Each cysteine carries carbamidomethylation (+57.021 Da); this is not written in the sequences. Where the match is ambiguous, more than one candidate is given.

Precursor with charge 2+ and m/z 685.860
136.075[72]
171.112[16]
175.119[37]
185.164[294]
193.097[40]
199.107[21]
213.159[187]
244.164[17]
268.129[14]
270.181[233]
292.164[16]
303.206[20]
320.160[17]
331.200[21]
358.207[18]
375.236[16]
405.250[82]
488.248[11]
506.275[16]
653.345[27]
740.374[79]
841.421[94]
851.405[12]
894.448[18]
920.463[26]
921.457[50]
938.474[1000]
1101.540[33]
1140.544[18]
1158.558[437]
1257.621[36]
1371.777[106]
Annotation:
175.119	y1 +R
375.236	y3 +SL
506.275	y4 +M
653.345	y5 +F
740.374	y6 +S
841.421	y7 +T
938.474	y8 +P
1101.540	y9 +Y
1158.558	y10 +G
1257.621	y11 +V
213.159	b2 +IV
270.181	b3 +G
358.207	y3-NH3
920.463	y8-H2O
1140.544	y10-H2O
185.164	a2
171.112	internal PT-CO
199.107	internal PT
320.160	internal VGY
136.075	Imm-Y
Hits:
* IVGYPTSFMSLR 99%
Mods: none; Molecular formula: C63H99N15O17S; Theoretical neutral mass: 1369.7064 Da; Intensity explained: 87%; Bonds covered: 10 of 11

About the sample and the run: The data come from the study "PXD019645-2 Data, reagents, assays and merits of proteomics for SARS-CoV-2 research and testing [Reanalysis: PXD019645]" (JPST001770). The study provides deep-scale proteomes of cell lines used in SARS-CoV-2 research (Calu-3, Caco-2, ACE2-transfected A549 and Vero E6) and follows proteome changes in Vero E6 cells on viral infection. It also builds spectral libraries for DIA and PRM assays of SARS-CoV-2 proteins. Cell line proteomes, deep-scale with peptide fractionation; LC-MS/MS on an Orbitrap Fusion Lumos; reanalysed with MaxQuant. Enzyme: trypsin. For these measurements the instrument was Orbitrap Fusion Lumos.